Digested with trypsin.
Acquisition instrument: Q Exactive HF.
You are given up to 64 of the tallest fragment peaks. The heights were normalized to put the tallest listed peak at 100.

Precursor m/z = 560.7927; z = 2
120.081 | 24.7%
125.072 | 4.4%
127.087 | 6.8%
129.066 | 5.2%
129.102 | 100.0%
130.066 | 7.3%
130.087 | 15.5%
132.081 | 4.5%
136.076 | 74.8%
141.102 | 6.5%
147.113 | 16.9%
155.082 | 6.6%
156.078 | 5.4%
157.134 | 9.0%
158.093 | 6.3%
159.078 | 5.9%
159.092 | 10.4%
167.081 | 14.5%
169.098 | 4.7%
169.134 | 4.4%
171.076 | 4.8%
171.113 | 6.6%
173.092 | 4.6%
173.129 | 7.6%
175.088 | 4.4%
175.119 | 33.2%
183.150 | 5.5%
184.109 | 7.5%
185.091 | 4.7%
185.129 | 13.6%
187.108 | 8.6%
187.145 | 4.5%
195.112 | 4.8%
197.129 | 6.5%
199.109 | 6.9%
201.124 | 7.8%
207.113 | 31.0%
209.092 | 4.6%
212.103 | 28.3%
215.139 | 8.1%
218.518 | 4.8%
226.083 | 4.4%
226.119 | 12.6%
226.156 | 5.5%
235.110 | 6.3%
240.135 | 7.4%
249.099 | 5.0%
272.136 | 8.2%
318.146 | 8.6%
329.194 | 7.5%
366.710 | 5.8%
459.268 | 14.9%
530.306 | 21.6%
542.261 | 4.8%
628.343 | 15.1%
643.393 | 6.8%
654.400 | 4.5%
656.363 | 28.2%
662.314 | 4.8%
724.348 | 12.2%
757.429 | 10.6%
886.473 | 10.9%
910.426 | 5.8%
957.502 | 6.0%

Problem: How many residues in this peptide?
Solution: A total of 10 residues.

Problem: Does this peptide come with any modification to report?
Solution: No, there is none to report.

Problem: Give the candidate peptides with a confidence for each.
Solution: YAENLAGLNR, secure

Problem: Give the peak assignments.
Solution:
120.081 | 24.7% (none)
125.072 | 4.4% (none)
127.087 | 6.8% (none)
129.066 | 5.2% (none)
129.102 | 100.0% (none)
130.066 | 7.3% (none)
130.087 | 15.5% (none)
132.081 | 4.5% (none)
136.076 | 74.8% (imm. Y)
141.102 | 6.5% (none)
147.113 | 16.9% (none)
155.082 | 6.6% (none)
156.078 | 5.4% (none)
157.134 | 9.0% (none)
158.093 | 6.3% (y1-NH3)
159.078 | 5.9% (none)
159.092 | 10.4% (none)
167.081 | 14.5% (none)
169.098 | 4.7% (none)
169.134 | 4.4% (none)
171.076 | 4.8% (none)
171.113 | 6.6% (none)
173.092 | 4.6% (none)
173.129 | 7.6% (none)
175.088 | 4.4% (none)
175.119 | 33.2% (y1)
183.150 | 5.5% (none)
184.109 | 7.5% (none)
185.091 | 4.7% (none)
185.129 | 13.6% (none)
187.108 | 8.6% (none)
187.145 | 4.5% (none)
195.112 | 4.8% (none)
197.129 | 6.5% (none)
199.109 | 6.9% (none)
201.124 | 7.8% (none)
207.113 | 31.0% (a2)
209.092 | 4.6% (none)
212.103 | 28.3% (none)
215.139 | 8.1% (none)
218.518 | 4.8% (none)
226.083 | 4.4% (none)
226.119 | 12.6% (none)
226.156 | 5.5% (none)
235.110 | 6.3% (b2)
240.135 | 7.4% (none)
249.099 | 5.0% (none)
272.136 | 8.2% (y2-NH3)
318.146 | 8.6% (none)
329.194 | 7.5% (none)
366.710 | 5.8% (none)
459.268 | 14.9% (y4)
530.306 | 21.6% (y5)
542.261 | 4.8% (none)
628.343 | 15.1% (none)
643.393 | 6.8% (y6)
654.400 | 4.5% (none)
656.363 | 28.2% (none)
662.314 | 4.8% (b6)
724.348 | 12.2% (none)
757.429 | 10.6% (y7)
886.473 | 10.9% (y8)
910.426 | 5.8% (none)
957.502 | 6.0% (y9)

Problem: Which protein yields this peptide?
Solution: Palmitoyl-protein thioesterase 1 (AFUA_3G14060, Q4WYS3, Aspergillus fumigatus), residues 225 to 234 (other genes whose proteins hold it: 1).